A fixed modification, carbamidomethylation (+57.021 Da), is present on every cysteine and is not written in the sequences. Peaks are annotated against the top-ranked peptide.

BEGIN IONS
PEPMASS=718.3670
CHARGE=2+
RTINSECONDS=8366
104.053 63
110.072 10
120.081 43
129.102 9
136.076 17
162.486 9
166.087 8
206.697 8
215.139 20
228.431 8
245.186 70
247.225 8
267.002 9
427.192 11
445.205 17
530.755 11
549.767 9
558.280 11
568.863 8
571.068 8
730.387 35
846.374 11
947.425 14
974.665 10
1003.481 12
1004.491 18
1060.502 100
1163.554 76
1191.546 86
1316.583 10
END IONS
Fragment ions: y2+ +LL 245.186; b2+ +IT 215.139; b6+ 730.387; b9+ +SAD 1003.481; b10+ +G 1060.502; b10++ 530.755; b11+ +M 1191.546; a11+ 1163.554; immonium M 104.053; immonium F 120.081
Candidate: ITFRPDSADGMLL
Estimated confidence: high
PTMs: none
Formula: C63H102N16O20S
Bonds covered: 5 of 12
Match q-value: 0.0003
Protein match: Basement membrane-specific heparan sulfate proteoglycan core protein (HSPG2, P98160)
Organism: Homo sapiens
Specificity: one end was not made by the enzyme
Order not shown by the fragments: I1-T2, F3-D6, S7-D9

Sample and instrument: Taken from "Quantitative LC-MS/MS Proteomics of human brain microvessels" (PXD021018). Sampled organism(s): Homo sapiens. Conditions of this sample: material: brain microvessels; extract: tryptic peptides (FASP). Proteins were cut into peptides with trypsin. For these measurements the instrument was Q Exactive HF and fragmentation was done by HCD.